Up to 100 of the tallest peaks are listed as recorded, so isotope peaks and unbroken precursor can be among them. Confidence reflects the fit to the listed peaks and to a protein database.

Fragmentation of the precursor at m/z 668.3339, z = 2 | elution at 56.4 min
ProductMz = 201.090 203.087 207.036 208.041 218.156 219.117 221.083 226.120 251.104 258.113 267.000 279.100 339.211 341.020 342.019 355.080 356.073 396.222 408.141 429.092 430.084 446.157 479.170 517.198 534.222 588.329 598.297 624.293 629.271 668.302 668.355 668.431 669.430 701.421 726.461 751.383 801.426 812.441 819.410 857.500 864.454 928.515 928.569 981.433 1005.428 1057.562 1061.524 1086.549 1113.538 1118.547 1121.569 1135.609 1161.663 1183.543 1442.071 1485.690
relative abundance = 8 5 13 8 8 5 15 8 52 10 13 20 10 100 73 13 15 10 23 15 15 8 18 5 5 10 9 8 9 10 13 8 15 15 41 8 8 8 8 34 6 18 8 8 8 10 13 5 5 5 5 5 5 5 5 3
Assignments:
y7	726.461
y8 +M	857.500
y9 +A	928.515
y10 +E	1057.562
b2 +DY	279.100
b3 +E	408.141
b4 +A	479.170
b9	1005.428
a2	251.104
GPLQ internal	396.222
Call: DYEAMGPLQIAK (fairly confident)
Modifications: none
Calculated mass: 1334.6540 Da
Precursor error: -0.6 ppm
Intensity explained: 30%
Bonds covered: 5 of 11
Precursor neutral mass: 1334.653 Da
Residues the ladder does not order: D1-Y2, G6-Q9, I10-K12

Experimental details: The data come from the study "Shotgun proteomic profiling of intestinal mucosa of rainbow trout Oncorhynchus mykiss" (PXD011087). The origin of the sample is Oncorhynchus mykiss. Recorded for this sample: material: posterior intestinal mucosa; treatment: Yersinia ruckeri biotype 2 (A7959-11) bath exposure; time: 3 days post exposure; extract: FASP tryptic digest. Protease for the digest: trypsin. MS/MS acquired on TripleTOF 5600.